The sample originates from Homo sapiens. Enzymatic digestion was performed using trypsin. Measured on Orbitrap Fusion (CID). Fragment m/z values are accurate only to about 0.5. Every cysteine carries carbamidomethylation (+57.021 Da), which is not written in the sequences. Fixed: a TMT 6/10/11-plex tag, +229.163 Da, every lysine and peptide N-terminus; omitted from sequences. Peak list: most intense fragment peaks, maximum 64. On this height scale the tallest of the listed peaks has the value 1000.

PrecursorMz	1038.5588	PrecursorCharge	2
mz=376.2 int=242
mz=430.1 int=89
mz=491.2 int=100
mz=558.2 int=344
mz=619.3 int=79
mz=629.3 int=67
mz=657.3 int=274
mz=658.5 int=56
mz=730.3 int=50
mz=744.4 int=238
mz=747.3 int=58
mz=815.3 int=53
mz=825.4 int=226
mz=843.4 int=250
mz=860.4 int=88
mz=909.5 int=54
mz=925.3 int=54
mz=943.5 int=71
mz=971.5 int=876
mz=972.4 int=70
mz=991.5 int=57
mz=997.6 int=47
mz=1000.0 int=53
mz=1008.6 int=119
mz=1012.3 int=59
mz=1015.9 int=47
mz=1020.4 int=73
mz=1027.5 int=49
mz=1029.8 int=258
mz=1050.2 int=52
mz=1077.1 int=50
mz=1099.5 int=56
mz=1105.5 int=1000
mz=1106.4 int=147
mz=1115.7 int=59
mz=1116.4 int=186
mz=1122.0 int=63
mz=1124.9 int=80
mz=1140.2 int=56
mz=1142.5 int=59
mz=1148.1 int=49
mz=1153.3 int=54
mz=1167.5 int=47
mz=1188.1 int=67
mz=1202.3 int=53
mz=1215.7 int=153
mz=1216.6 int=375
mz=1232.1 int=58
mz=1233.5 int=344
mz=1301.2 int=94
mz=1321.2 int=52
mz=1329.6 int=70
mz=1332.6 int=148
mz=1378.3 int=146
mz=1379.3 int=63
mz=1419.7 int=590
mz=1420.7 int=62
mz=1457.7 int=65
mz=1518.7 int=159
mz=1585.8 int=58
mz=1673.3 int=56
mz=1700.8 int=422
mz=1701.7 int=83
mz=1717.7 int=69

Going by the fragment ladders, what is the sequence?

The neutral mass of the precursor (m/z 1038.5588, 2+) is 2075.103 Da.

Reading from the C-terminal end, the y series starts at water plus a proton (19.018):
y1 376.2: +357.2 = K(+229.16)
y2 491.2: +115.0 = D
y3 619.3: +128.1 = Q
y4 747.3: +128.0 = Q
y6 1008.6: +261.3 = a gap consistent with C(+57.02) + T, or F + N, or M(+15.99) + N
y7 1105.5: +96.9 = P
y8 1233.5: +128.0 = Q
y9 1332.6: +99.1 = V
y10 1419.7: +87.1 = S
y11 1518.7: +99.0 = V
y13 1717.7: +199.0 = a gap consistent with A + Q
From the last y ion to the intact peptide (MH+): 358.4 = E with the terminal +229.16

b ions: N-terminus first, starting mass one proton (1.007):
b2 430.1: +429.1 = a gap consistent with A + E, or L/I + S, or T + V, after taking off the terminal +229.16
b3 558.2: +128.1 = Q
b4 657.3: +99.1 = V
b5 744.4: +87.1 = S
b6 843.4: +99.0 = V
b7 971.5: +128.1 = Q
b? 1329.6: +358.1 = a gap, not read here
b? 1457.7: +128.1 = Q
b? 1585.8: +128.1 = Q
b? 1700.8: +115.0 = D
Whole peptide (MH+, less water) minus the last b ion: 357.3 = K(+229.16)

Across the two ladders, b 430.1 to the complement of y 1717.7: 70.7 = A

Together the steps give EAQVSVQP[gap 261.3]QQDK, with each open stretch written as its mass.

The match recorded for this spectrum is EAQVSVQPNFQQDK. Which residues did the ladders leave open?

The gap of 261.3 is NF, calculated 261.111.
Total: 2075.105 Da calculated, 2075.103 Da from the precursor.

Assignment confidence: 99%
Fragment annotation:
376.2 y1
491.2 y2
619.3 y3
747.3 y4
1008.6 y6
1105.5 y7
1233.5 y8
1332.6 y9
1419.7 y10
1518.7 y11
1717.7 y13
430.1 b2
558.2 b3
657.3 b4
744.4 b5
843.4 b6
971.5 b7
1329.6 b10
1457.7 b11
1585.8 b12
1700.8 b13
730.3 y4-17
991.5 y6-17
1216.6 y8-17
825.4 b6-18
629.3 a4
943.5 a7
972.4 b7 iso1
1106.4 y7 iso1
1420.7 y10 iso1
1701.7 b13 iso1